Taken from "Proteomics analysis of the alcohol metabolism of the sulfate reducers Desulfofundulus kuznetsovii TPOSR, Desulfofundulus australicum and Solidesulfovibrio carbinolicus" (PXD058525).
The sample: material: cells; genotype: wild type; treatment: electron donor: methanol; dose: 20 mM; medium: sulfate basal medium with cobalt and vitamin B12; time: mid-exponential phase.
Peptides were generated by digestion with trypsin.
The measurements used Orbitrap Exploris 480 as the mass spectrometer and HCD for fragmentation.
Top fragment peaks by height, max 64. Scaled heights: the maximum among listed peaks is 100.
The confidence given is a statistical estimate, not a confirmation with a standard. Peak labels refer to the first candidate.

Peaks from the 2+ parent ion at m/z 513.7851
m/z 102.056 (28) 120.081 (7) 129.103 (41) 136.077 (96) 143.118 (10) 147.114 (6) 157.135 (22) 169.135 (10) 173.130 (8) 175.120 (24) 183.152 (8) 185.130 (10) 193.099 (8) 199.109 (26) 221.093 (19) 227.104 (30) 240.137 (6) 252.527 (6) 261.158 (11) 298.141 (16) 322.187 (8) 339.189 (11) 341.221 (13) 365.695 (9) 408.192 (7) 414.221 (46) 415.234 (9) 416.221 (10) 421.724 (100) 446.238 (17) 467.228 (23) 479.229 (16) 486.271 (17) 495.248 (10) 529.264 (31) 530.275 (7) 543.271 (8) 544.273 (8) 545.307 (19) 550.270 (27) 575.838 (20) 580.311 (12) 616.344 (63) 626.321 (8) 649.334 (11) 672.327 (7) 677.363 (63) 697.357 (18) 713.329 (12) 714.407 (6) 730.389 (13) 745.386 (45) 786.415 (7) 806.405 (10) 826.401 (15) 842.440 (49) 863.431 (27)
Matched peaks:
  102.056 Imm-E
  157.135 a(2)
  175.120 y(1)
  185.130 b(2)
  298.141 internal-PEA
  421.724 y(8)²⁺
  446.238 y(4)
  545.307 y(5)
  616.344 y(6)
  745.386 y(7)
  842.440 y(8)
Top candidate: ALPEAVEAAR, 99%
PTMs: none
Theoretical neutral mass: 1025.5506 Da
Error: +5.0 ppm
Share of listed intensity explained: 33%
From protein: hydroxymethylpyrimidine kinase (thiD, A0A4P6HRC1)
Position in protein: 232-241
Precursor neutral mass: 1025.556 Da
Order not shown by the fragments: A1-L2, E7-A9
Likely co-fragmented peptide: YGEPIYER [z=2] - b(2) 221.093, y(3) 467.228, y(4) 580.311, y(5) 677.363, y(6) 806.405, y(7) 863.431